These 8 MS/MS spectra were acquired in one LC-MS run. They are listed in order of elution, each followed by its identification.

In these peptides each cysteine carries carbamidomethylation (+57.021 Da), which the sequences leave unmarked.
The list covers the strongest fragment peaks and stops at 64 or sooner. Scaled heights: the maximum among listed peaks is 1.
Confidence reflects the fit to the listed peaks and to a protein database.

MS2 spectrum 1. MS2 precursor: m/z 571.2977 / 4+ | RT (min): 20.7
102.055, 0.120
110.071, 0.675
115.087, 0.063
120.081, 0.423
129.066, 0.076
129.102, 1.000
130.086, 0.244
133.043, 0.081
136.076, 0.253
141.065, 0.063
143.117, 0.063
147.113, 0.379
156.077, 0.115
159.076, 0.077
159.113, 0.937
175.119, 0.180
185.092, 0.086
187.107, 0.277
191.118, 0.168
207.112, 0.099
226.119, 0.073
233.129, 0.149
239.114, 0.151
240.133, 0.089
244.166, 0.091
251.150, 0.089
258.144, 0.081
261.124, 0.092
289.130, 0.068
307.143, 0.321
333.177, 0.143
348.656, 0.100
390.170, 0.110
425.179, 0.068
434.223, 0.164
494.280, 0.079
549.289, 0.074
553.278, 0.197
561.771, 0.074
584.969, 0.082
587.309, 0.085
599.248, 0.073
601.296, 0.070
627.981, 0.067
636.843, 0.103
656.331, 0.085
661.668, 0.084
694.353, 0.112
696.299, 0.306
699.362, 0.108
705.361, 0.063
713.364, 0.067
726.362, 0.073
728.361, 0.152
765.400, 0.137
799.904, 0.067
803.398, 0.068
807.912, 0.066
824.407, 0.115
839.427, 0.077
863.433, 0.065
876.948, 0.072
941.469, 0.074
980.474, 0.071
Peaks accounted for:
| m/z | ion |
|---|---|
| 147.113 | y1 |
| 307.143 | y2 |
| 599.248 | y4 |
| 696.299 | y5 |
| 348.656 | y5^2+ |
| 824.407 | y6 |
| 980.474 | y8 |
| 876.948 | y14^2+ |
| 584.969 | y14^3+ |
| 941.469 | y15^2+ |
| 627.981 | y15^3+ |
| 661.668 | y16^3+ |
| 699.362 | y17^3+ |
| 187.107 | b2 |
| 129.102 | y1-18 |
| 130.086 | y1-17 |
| 289.130 | y2-18 |
| 601.296 | y10-17^2+ |
| 799.904 | y13-17^2+ |
| 159.113 | a2 |
| 141.065 | TG-18 internal |
| 159.076 | TG internal |
| 233.129 | PY-28 internal |
| 239.114 | HT internal |
| 240.133 | TGV-18 internal |
| 251.150 | LH internal |
| 258.144 | TGV internal |
| 261.124 | PY internal |
| 102.055 | E immonium |
| 110.071 | H immonium |
| 133.043 | C(cam) immonium |
| 136.076 | Y immonium |
Sequence: SVLTEHQRLHTGVKPYECK, very strong
Share of listed intensity explained: 65%

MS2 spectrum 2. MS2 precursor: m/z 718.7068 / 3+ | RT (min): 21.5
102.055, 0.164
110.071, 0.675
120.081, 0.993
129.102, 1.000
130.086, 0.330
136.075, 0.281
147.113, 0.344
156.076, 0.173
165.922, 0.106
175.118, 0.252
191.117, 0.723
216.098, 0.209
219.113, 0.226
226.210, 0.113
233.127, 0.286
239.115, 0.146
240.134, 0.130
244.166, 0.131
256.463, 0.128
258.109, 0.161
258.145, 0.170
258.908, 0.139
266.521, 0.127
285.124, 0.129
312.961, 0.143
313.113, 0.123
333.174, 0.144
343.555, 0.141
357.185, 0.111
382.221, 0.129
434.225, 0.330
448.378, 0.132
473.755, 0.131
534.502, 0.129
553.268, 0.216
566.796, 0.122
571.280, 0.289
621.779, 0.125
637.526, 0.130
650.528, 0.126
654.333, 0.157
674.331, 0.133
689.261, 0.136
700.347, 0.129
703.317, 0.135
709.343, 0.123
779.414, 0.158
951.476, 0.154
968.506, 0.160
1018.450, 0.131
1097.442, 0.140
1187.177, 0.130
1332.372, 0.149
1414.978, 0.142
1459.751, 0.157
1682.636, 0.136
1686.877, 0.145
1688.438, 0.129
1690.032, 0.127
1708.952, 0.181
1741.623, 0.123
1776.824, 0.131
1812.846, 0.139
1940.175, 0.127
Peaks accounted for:
| m/z | ion |
|---|---|
| 147.113 | y1 |
| 333.174 | y3 |
| 434.225 | y4 |
| 571.280 | y5 |
| 968.506 | y17^2+ |
| 219.113 | b2 |
| 129.102 | y1-18 |
| 130.086 | y1-17 |
| 258.145 | y2-18 |
| 553.268 | y5-18 |
| 191.117 | a2 |
| 102.055 | E immonium |
| 110.071 | H immonium |
| 120.081 | F immonium |
Sequence: AFSQSSTLRNHQIIHTGEK, strong
Share of listed intensity explained: 44%

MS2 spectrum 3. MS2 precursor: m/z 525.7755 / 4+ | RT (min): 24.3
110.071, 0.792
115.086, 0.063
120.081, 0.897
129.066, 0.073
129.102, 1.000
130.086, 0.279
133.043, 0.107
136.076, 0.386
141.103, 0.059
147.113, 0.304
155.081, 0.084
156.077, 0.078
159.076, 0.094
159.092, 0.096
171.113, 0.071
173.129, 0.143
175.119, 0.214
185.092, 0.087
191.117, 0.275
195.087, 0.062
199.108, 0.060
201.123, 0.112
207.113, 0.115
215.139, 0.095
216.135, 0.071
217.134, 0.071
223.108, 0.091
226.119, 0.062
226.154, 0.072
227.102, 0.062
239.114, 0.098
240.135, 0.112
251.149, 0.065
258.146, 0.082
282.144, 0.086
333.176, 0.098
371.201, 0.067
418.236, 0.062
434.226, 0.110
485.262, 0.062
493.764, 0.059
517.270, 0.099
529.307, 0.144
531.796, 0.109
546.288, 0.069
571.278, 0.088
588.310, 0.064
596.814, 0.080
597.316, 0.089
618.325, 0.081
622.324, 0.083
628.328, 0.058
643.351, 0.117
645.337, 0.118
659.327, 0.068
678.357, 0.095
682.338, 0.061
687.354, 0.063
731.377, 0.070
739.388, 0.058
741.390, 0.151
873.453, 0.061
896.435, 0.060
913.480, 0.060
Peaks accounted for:
| m/z | ion |
|---|---|
| 147.113 | y1 |
| 333.176 | y3 |
| 434.226 | y4 |
| 571.278 | y5 |
| 913.480 | y8 |
| 129.102 | y1-18 |
| 130.086 | y1-17 |
| 258.146 | y2-18 |
| 896.435 | y8-17 |
| 517.270 | b10-17^2+ |
| 191.117 | a2 |
| 110.071 | H immonium |
| 120.081 | F immonium |
Sequence: AFSVRSSLTTHQTIHTGEK, strong
Share of listed intensity explained: 47%

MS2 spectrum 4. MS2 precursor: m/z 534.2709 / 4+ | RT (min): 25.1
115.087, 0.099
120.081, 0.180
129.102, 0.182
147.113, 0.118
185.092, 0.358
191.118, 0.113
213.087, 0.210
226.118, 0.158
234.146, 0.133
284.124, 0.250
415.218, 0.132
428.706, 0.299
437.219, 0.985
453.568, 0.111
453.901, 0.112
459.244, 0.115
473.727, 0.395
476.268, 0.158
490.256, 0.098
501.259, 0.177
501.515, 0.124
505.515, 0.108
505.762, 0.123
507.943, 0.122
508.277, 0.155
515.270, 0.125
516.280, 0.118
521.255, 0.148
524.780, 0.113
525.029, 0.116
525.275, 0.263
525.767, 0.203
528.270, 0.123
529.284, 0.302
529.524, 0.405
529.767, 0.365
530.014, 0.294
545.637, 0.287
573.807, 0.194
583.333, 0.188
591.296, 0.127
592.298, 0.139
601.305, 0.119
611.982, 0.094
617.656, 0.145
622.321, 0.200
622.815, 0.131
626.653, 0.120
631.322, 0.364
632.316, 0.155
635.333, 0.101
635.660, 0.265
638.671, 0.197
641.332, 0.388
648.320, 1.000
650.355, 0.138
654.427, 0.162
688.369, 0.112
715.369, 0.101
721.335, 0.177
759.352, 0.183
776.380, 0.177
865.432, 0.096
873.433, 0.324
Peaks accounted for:
| m/z | ion |
|---|---|
| 147.113 | y1 |
| 234.146 | y2 |
| 476.268 | y4 |
| 591.296 | y5 |
| 648.320 | y6 |
| 776.380 | y7 |
| 873.433 | y8 |
| 437.219 | y8^2+ |
| 617.656 | y16^3+ |
| 641.332 | y17^3+ |
| 505.515 | y18^4+ |
| 213.087 | b2 |
| 284.124 | b3 |
| 631.322 | b11^2+ |
| 453.568 | b12^3+ |
| 129.102 | y1-18 |
| 459.244 | y4-17 |
| 759.352 | y7-17 |
| 428.706 | y8-17^2+ |
| 622.321 | b11-18^2+ |
| 622.815 | b11-17^2+ |
| 185.092 | a2 |
| 529.767 | prec-18^4+ |
| 530.014 | prec-17^4+ |
| 226.118 | PQ internal |
| 453.901 | b12^3+ M+1 |
| 505.762 | y18^4+ M+1 |
Sequence: DPALCQHKPLTPQGDELSK, very strong
Share of listed intensity explained: 54%

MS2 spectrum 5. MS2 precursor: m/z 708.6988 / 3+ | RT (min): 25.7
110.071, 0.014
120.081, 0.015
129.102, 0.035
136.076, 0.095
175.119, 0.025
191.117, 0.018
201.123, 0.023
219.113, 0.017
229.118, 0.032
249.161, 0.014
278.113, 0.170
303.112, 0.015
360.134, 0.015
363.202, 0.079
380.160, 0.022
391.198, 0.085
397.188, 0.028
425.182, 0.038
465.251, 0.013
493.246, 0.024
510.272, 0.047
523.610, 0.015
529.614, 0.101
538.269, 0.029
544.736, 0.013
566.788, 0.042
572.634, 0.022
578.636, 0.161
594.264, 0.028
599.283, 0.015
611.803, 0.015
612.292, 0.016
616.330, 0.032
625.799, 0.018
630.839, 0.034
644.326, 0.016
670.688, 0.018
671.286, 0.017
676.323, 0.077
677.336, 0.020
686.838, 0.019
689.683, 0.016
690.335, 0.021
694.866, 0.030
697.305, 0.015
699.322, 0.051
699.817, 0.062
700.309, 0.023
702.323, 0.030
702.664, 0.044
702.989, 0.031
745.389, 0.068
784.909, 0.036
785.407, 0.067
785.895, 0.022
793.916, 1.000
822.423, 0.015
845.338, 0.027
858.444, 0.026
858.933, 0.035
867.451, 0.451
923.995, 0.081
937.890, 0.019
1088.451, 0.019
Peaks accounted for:
| m/z | ion |
|---|---|
| 175.119 | y1 |
| 566.788 | y10^2+ |
| 630.839 | y11^2+ |
| 694.866 | y12^2+ |
| 745.389 | y13^2+ |
| 793.916 | y14^2+ |
| 867.451 | y15^2+ |
| 923.995 | y16^2+ |
| 616.330 | y16^3+ |
| 670.688 | y17^3+ |
| 278.113 | b3 |
| 391.198 | b4 |
| 538.269 | b5 |
| 784.909 | y14-18^2+ |
| 785.407 | y14-17^2+ |
| 858.444 | y15-18^2+ |
| 858.933 | y15-17^2+ |
| 644.326 | b12-17^2+ |
| 363.202 | a4 |
| 510.272 | a5 |
| 120.081 | F immonium |
| 136.076 | Y immonium |
Sequence: GGYIFPTQKPNTTTEASRR, strong
Share of listed intensity explained: 67%

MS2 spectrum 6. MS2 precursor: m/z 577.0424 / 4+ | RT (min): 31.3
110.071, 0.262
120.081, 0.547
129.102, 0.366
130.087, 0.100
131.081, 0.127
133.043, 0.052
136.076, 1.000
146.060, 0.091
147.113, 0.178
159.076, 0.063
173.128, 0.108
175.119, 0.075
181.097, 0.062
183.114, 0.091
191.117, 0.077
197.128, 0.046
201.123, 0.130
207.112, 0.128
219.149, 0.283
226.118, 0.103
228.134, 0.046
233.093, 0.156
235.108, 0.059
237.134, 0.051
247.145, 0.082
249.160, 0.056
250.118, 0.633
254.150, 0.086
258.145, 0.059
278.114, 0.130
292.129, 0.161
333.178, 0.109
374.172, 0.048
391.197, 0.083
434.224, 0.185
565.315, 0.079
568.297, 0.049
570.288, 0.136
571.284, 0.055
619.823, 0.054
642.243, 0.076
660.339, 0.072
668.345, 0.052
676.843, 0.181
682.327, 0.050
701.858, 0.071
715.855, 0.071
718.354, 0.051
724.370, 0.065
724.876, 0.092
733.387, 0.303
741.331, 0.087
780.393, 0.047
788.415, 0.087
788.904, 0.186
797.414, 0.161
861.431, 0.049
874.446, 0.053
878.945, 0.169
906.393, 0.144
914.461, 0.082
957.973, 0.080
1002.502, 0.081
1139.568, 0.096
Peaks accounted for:
| m/z | ion |
|---|---|
| 147.113 | y1 |
| 333.178 | y3 |
| 434.224 | y4 |
| 571.284 | y5 |
| 718.354 | y6 |
| 874.446 | y7 |
| 1002.502 | y8 |
| 1139.568 | y9 |
| 570.288 | y9^2+ |
| 619.823 | y10^2+ |
| 676.843 | y11^2+ |
| 733.387 | y12^2+ |
| 797.414 | y13^2+ |
| 878.945 | y14^2+ |
| 914.461 | y15^2+ |
| 957.973 | y16^2+ |
| 278.114 | b2 |
| 391.197 | b3 |
| 129.102 | y1-18 |
| 130.087 | y1-17 |
| 258.145 | y2-18 |
| 724.370 | y12-18^2+ |
| 724.876 | y12-17^2+ |
| 788.415 | y13-18^2+ |
| 788.904 | y13-17^2+ |
| 374.172 | b3-17 |
| 250.118 | a2 |
| 131.081 | SA-28 internal |
| 159.076 | SA internal |
| 173.128 | LS-28 internal |
| 183.114 | LS-18 internal |
| 201.123 | LS internal |
| 207.112 | AY-28 internal |
| 228.134 | LN internal |
| 235.108 | AY internal |
| 237.134 | VH internal |
| 292.129 | YQ internal |
| 110.071 | H immonium |
| 120.081 | F immonium |
| 136.076 | Y immonium |
Sequence: NYLSAYQLNVHQRFHTGEK, very strong
Share of listed intensity explained: 77%

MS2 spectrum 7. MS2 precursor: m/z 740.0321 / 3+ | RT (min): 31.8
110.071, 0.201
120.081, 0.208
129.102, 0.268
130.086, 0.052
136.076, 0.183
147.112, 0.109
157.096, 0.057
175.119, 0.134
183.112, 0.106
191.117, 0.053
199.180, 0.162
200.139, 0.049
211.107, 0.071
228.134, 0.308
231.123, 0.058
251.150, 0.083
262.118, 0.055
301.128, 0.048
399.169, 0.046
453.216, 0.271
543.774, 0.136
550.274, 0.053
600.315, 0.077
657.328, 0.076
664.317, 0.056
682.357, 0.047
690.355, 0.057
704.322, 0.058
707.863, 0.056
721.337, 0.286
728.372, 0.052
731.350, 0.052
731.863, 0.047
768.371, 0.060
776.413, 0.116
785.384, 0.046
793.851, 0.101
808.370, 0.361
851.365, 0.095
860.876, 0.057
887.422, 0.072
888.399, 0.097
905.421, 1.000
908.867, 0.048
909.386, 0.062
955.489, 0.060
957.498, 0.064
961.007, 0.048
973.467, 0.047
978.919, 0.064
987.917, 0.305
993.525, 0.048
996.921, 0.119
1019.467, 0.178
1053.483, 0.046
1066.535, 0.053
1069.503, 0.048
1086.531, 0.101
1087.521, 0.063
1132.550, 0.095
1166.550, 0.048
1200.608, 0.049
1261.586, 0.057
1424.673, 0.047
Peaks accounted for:
| m/z | ion |
|---|---|
| 175.119 | y1 |
| 550.274 | y4 |
| 664.317 | y5 |
| 721.337 | y6 |
| 808.370 | y7 |
| 905.421 | y8 |
| 453.216 | y8^2+ |
| 1019.467 | y9 |
| 1132.550 | y10 |
| 1261.586 | y11 |
| 228.134 | b2 |
| 957.498 | b8 |
| 1086.531 | b9 |
| 543.774 | b9^2+ |
| 600.315 | b10^2+ |
| 888.399 | y8-17 |
| 211.107 | b2-17 |
| 399.169 | b4-17 |
| 1069.503 | b9-17 |
| 200.139 | a2 |
| 262.118 | NF internal |
| 301.128 | HY internal |
| 110.071 | H immonium |
| 120.081 | F immonium |
| 136.076 | Y immonium |
Sequence: LNMGIKHYELNPSGNNFNR, very strong
Share of listed intensity explained: 58%

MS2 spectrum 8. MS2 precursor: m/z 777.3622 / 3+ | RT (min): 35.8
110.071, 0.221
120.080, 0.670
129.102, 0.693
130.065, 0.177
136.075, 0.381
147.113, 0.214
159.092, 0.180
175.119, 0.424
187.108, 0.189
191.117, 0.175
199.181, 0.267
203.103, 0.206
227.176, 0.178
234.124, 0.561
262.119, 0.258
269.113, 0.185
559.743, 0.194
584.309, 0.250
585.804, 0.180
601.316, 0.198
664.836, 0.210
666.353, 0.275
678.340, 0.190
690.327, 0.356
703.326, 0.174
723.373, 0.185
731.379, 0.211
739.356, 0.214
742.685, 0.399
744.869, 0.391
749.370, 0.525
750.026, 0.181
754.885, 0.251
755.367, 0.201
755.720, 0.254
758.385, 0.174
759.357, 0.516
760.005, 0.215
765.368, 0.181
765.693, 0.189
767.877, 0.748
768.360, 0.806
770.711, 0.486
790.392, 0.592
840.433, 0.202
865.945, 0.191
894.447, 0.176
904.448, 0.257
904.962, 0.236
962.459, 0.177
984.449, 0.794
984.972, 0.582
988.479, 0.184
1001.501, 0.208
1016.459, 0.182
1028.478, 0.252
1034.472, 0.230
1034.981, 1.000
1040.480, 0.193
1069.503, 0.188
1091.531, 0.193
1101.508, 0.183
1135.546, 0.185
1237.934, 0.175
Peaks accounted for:
| m/z | ion |
|---|---|
| 175.119 | y1 |
| 666.353 | y5 |
| 988.479 | y8 |
| 1135.546 | y9 |
| 790.392 | y13^2+ |
| 904.448 | y15^2+ |
| 984.449 | y16^2+ |
| 1034.981 | y17^2+ |
| 690.327 | y17^3+ |
| 262.119 | b2 |
| 1069.503 | b18-18^2+ |
| 234.124 | a2 |
| 110.071 | H immonium |
| 120.080 | F immonium |
| 136.075 | Y immonium |
Sequence: NFTCEVCGKVFNAHYNLTR, strong
Share of listed intensity explained: 33%

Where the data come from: Conditions of this sample: run type: standard. The data were collected using HCD fragmentation. These are synthetic peptides, not a digest.